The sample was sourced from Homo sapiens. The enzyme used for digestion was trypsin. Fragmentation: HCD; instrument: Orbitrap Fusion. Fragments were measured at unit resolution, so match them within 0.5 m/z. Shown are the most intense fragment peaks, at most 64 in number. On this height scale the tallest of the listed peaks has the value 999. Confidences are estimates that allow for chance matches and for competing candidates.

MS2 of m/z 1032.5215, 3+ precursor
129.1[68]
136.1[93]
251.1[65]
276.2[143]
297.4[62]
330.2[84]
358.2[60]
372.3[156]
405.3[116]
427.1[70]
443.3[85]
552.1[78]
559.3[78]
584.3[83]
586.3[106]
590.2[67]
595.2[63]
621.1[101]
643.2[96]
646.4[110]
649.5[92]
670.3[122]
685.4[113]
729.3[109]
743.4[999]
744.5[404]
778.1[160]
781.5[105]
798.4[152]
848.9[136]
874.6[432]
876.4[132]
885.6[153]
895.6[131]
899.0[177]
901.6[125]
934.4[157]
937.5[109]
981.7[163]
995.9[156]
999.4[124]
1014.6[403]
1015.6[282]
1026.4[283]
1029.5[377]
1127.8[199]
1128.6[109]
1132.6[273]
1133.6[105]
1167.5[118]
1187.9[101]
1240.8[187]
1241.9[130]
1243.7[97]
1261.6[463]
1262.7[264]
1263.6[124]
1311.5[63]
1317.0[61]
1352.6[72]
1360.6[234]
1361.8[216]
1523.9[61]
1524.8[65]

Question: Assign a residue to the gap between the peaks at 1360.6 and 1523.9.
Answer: Observed 163.3, residue mass 163.1, matched to tyrosine (Y).

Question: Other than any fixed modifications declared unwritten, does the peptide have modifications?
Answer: None to report.

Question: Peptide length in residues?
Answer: Residues: 27.

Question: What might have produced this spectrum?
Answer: VTEISKENLLIGSTSYVEEEMPQIETR - 0.99

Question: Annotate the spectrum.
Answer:
136.1 → immonium Y
276.2 → y2
330.2 → b3
372.3 → y6^2+
405.3 → y3
443.3 → b4
621.1 → b11^2+
646.4 → y5
649.5 → b12^2+
743.4 → y6
744.5 → y6 isotope
778.1 → b15-H2O^2+
874.6 → y7
901.6 → b8
1014.6 → b9
1015.6 → b9 isotope
1132.6 → y9
1133.6 → y9 isotope
1240.8 → b11
1241.9 → b11 isotope
1261.6 → y10
1262.7 → y10 isotope
1360.6 → y11
1523.9 → y12
1524.8 → y12 isotope

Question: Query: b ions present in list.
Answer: b3, b4, b8, b9, b11 and b12.

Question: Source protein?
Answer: Protein ECT2 (ECT2, Q9H8V3), residues 26 to 52.

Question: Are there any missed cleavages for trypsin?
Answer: The missed-cleavage count is 1, with no cut after K6.

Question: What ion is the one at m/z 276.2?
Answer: The signal at m/z 276.2 is annotated y2: the last 2 residues (TR), charge 1+.